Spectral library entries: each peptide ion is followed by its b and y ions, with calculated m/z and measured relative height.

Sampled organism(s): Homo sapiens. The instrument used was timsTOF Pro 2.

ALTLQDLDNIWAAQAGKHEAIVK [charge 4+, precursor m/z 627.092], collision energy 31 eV
246.181;38.7 "y2"
399.260;100.0 "b4"
576.330;37.1 "y11²⁺"
611.849;85.5 "y12²⁺"
704.888;59.7 "y13²⁺"
755.430;67.7 "b7"
881.520;50.0 "y8"
984.500;16.1 "b9"
990.021;62.9 "y18²⁺"
1097.584;16.1 "b10"
1151.653;16.1 "y11"

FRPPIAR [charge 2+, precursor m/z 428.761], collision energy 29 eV
304.177;57.1 "b2"
401.230;75.3 "b3"
456.293;28.6 "y4"
553.346;100.0 "y5"
611.366;28.6 "b5"

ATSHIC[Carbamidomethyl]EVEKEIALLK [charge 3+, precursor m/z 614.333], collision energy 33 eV
260.197;45.4 "y2"
373.281;74.2 "y3"
397.183;71.1 "b4"
444.318;54.6 "y4"
472.295;78.4 "y8²⁺"
510.267;78.4 "b5"
521.829;51.6 "y9²⁺"
557.402;11.3 "y5"
586.350;11.3 "y10²⁺"
642.798;39.2 "b11²⁺"
666.366;58.7 "y11²⁺"
670.298;23.7 "b6"
686.445;100.0 "y6"
699.340;22.7 "b12²⁺"
722.908;10.3 "y12²⁺"
734.859;55.7 "b13²⁺"
791.437;11.3 "y13²⁺"
799.340;50.5 "b7"
814.540;22.7 "y7"
898.409;10.3 "b8"
943.582;10.3 "y8"
1027.451;10.3 "b9"
1284.589;26.8 "b11"
1331.724;20.6 "y11"
1397.673;26.8 "b12"

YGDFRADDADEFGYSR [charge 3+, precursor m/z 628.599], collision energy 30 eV
425.214;33.3 "y3"
470.693;41.4 "b8²⁺"
482.236;100.0 "y4"
506.212;49.4 "b9²⁺"
563.725;34.5 "b10²⁺"
628.247;63.2 "b11²⁺"
629.304;55.2 "y5"
710.326;28.7 "b6"
758.347;56.3 "y6"
774.839;40.2 "y13²⁺"
832.353;50.6 "y14²⁺"
860.864;44.8 "y15²⁺"
873.374;49.4 "y7"
940.380;65.5 "b8"
1011.417;29.9 "b9"
1059.438;44.8 "y9"
1126.444;12.6 "b10"
1255.486;14.9 "b11"

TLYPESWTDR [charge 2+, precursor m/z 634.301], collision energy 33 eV
215.139;49.2 "b2"
391.194;16.4 "y3"
577.273;34.4 "y4"
664.305;62.3 "y5"
793.348;83.6 "y6"
890.400;98.3 "y7"
1053.464;100.0 "y8"

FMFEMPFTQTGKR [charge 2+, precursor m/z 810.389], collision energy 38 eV
279.116;53.0 "b2"
426.185;13.3 "b3"
461.283;15.7 "y4"
555.227;68.7 "b4"
589.342;50.6 "y5"
686.268;36.1 "b5"
690.389;13.3 "y6"
934.510;100.0 "y8"
1065.551;31.3 "y9"
1341.662;51.8 "y11"
1472.703;47.0 "y12"

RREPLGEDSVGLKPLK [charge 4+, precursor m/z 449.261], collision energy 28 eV
313.210;17.6 "b2"
355.209;28.2 "b6²⁺"
357.250;27.1 "y3"
419.730;36.2 "b7²⁺"
442.252;24.5 "b3"
477.244;100.0 "b8²⁺"
485.345;11.2 "y4"
520.760;58.5 "b9²⁺"
598.429;11.7 "y5"
598.805;33.5 "b11²⁺"
655.347;13.8 "b12²⁺"
655.450;19.2 "y6"
719.394;36.2 "b13²⁺"
754.519;11.7 "y7"
838.453;13.3 "b7"